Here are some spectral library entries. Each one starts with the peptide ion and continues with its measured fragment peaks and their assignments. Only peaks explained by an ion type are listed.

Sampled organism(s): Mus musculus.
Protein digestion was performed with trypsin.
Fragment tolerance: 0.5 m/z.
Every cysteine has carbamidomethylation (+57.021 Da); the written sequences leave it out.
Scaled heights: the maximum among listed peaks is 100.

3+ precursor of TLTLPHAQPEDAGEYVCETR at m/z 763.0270
110.1 = 7 <imm(H)>
136.0 = 21 <imm(Y)>
175.1 = 13 <y1>
187.1 = 100 <a2>
215.1 = 22 <b2>
276.2 = 16 <y2>
298.2 = 9 <b3-H2O>
316.2 = 7 <b3>
405.3 = 9 <y3>
429.3 = 6 <b4>
548.2 = 7 <y4-NH3>
565.2 = 26 <y4>
566.2 = 12 <y4 isotope>
664.3 = 21 <y5>
665.3 = 9 <y5 isotope>
827.4 = 33 <y6>
828.4 = 12 <y6 isotope>
862.5 = 7 <b8>
881.7 = 6 <y15++>
930.0 = 10 <y16++>
956.4 = 12 <y7>
1013.5 = 26 <y8>
1014.4 = 12 <y8 isotope>
1084.4 = 19 <y9>
1085.4 = 8 <y9 isotope>
1199.5 = 13 <y10>
1200.6 = 8 <y10 isotope>
1425.7 = 11 <y12>
1426.6 = 7 <y12 isotope>
Assignment confidence: secure, 99%

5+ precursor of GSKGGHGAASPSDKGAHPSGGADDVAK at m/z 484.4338
110.1 = 39 <imm(H)>
129.1 = 100 <y1-H2O>
147.1 = 31 <y1>
218.2 = 30 <y2>
262.8 = 22 <b6++>
291.3 = 29 <b7++>
317.2 = 22 <y3>
326.8 = 34 <b8++>
362.3 = 19 <b9++>
405.9 = 23 <b10++>
432.3 = 14 <y4>
547.3 = 10 <y5>
600.3 = 25 <y6-H2O>
601.4 = 10 <y6-H2O isotope>
675.4 = 11 <y7>
723.4 = 9 <b9>
732.3 = 26 <y8>
733.4 = 11 <y8 isotope>
810.5 = 14 <b10>
819.4 = 38 <y9>
820.4 = 19 <y9 isotope>
916.5 = 24 <y10>
917.5 = 9 <y10 isotope>
Assignment confidence: secure, 99%

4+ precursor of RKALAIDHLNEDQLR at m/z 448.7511
110.1 = 100 <imm(H)>
129.2 = 49 <a1>
157.1 = 39 <y1-H2O>
175.1 = 48 <y1>
235.2 = 17 <b4++>
285.3 = 22 <b2>
288.2 = 18 <y2>
328.3 = 25 <a3>
356.3 = 27 <b3>
416.3 = 55 <y3>
441.3 = 17 <a4>
453.5 = 83 <b8++>
469.4 = 26 <b4>
510.2 = 54 <b9++>
531.3 = 35 <y4>
540.4 = 19 <b5>
570.4 = 16 <y9++>
642.3 = 14 <y5-H2O>
653.5 = 15 <b6>
660.3 = 25 <y5>
662.5 = 18 <y11++>
768.5 = 38 <b7>
769.4 = 18 <b7 isotope>
774.4 = 71 <y6>
775.4 = 26 <y6 isotope>
887.5 = 35 <y7>
888.4 = 16 <y7 isotope>
Assignment confidence: secure, 99%

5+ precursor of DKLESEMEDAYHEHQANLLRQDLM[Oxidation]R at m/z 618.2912
104.1 = 37 <imm(M)>
110.1 = 53 <imm(H)>
136.1 = 100 <imm(Y)>
175.1 = 27 <y1>
486.2 = 32 <b4>
539.4 = 33 <b9++>
647.7 = 28 <y15+++ or b11-H2O++>
702.3 = 30 <b6>
756.2 = 59 <y12++>
820.8 = 34 <y13++>
833.4 = 30 <b7>
889.1 = 33 <y14++>
Assignment confidence: secure, 99%